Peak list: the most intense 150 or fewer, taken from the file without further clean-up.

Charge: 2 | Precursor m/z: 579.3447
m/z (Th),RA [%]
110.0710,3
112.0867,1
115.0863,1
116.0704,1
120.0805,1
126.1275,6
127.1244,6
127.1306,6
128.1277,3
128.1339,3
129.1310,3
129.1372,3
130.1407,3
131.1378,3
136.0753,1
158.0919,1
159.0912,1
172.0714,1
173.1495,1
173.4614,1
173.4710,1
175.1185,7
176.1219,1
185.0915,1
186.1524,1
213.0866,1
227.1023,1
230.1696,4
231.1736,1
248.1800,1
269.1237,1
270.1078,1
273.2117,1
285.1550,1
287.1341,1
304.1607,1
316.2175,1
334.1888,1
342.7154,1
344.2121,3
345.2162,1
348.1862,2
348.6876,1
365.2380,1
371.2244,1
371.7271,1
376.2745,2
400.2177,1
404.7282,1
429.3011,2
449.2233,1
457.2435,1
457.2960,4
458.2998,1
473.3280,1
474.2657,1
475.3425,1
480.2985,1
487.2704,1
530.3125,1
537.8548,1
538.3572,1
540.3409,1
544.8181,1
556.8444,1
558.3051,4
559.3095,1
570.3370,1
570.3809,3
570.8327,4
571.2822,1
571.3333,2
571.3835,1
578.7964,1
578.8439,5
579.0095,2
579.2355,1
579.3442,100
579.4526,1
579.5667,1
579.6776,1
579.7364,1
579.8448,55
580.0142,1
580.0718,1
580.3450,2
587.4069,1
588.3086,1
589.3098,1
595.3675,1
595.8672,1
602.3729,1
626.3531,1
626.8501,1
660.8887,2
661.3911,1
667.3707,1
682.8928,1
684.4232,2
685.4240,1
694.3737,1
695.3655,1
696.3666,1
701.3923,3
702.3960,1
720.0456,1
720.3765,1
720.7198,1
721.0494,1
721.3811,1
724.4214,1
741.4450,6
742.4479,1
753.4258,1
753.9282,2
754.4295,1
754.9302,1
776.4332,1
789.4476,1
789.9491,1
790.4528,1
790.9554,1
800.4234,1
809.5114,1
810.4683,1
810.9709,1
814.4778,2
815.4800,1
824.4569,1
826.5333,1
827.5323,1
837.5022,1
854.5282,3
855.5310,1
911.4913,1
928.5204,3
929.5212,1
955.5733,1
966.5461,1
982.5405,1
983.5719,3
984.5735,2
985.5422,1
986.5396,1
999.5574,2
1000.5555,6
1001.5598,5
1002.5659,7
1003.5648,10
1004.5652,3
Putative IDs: {"[TMT6plex]-NIINGLER": 0.99}
PTMs: a TMT 6/10/11-plex tag on the N-terminus
Calculated mass: 1156.6767 Da
Precursor error: -1.6 ppm
Intensity explained: 57%
Bond coverage: 7 of 7
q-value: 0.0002
Species: Chaetomium thermophilum
Neutral mass: 1156.675 Da
Order not shown by the fragments: none
Fragment annotation: {"175.12": "y1", "304.16": "y2", "474.27": "y4", "588.31": "y5", "701.39": "y6", "814.48": "y7", "344.21": "b1", "457.30": "b2", "570.38": "b3", "684.42": "b4", "741.45": "b5", "854.53": "b6", "983.57": "b7", "158.09": "y1-NH3", "287.13": "y2-NH3", "400.22": "y3-NH3", "457.24": "y4-NH3", "571.28": "y5-NH3", "724.42": "b5-NH3", "837.50": "b6-NH3", "966.55": "b7-NH3", "316.22": "a1", "429.30": "a2", "826.53": "a6", "955.57": "a7", "570.34": "parent-H2O²⁺", "570.83": "parent-NH3²⁺", "579.34": "parent²⁺", "285.16": "int ING", "112.09": "Imm-R-NH3", "230.17": "cleaved tag", "126.13": "reporter ion", "127.12": "reporter ion", "127.13": "reporter ion", "128.13": "reporter ion", "128.13": "reporter ion", "129.13": "reporter ion", "129.14": "reporter ion", "130.14": "reporter ion", "131.14": "reporter ion", "176.12": "y1 isotope", "231.17": "cleaved tag isotope", "345.22": "b1 isotope", "458.30": "b2 isotope", "571.33": "parent-NH3²⁺ isotope", "589.31": "y5 isotope", "685.42": "b4 isotope", "702.40": "y6 isotope", "742.45": "b5 isotope", "815.48": "y7 isotope", "827.53": "a6 isotope", "855.53": "b6 isotope", "984.57": "b7 isotope"}

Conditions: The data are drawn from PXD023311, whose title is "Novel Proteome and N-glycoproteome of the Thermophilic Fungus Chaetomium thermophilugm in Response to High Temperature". Sample from Thermochaetoides thermophila. Conditions of this sample: strain: CGMCC 3.17990; material: mycelium; medium: CCM medium; time: 3 days growth; temperature: 30, 50 and 55 °C mixed in one TMT set; fraction: 10. Protease used: trypsin. Which instrument and fragmentation? Q Exactive Plus and HCD.